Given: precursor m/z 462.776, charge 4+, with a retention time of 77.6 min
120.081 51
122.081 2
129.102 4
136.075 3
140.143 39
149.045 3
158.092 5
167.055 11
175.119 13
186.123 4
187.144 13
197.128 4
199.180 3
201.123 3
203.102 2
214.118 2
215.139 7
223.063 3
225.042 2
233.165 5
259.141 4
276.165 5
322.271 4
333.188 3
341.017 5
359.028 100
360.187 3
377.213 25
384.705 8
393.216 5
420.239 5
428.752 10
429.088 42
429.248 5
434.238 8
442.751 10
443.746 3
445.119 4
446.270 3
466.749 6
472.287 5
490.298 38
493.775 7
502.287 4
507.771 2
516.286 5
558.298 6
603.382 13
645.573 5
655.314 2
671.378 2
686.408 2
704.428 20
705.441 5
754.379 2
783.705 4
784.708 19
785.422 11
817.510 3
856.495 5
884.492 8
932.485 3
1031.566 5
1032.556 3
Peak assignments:
ion	m/z
imm(F)	120.081
y4	490.298
y3	377.213
y6	704.428
y1	175.119
y5	603.382
int IT-CO	187.144
b7	785.422
b8++	442.751
b8	884.492
b7-NH3++	384.705
b8-NH3++	434.238
int IT	215.139
b5	558.298
a8	856.495
b9++	516.286
y2	276.165
b7++	393.216
b9	1031.566
y4-H2O	472.287
y1-NH3	158.092
int KG	186.123
y2-NH3	259.141
int IT-H2O	197.128
y3-NH3	360.187
y7	817.510
b9-NH3++	507.771
int TT	203.102
b6	671.378
int NV	214.118
Peptide call: RKGTDLNVFITILTTR
Confidence: strong, 90%
Mods: none
Elemental formula: C82H142N24O24
Calculated monoisotopic mass: 1847.0629 Da
Share of listed intensity explained: 48%
Bond coverage: 11 of 15
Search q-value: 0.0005
Precursor neutral mass: 1847.075 Da
Residues whose order the peaks leave open: R1-D5

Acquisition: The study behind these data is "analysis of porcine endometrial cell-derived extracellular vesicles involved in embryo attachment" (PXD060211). The sample material stems from Sus scrofa domesticus. The study asks how hormone treatment of primary porcine endometrial cells changes the protein cargo of their secreted extracellular vesicles and their effect on embryo attachment. Vesicles from untreated cells and from cells treated with diestrus-like estradiol plus progesterone were compared by proteomics, with three biological replicates per group. Conditions of this sample: strain: primary endometrial cells; material: extracellular vesicles from cell culture medium; medium: DMEM without fetal bovine serum. Digest: trypsin. Instrument of acquisition: Q Exactive.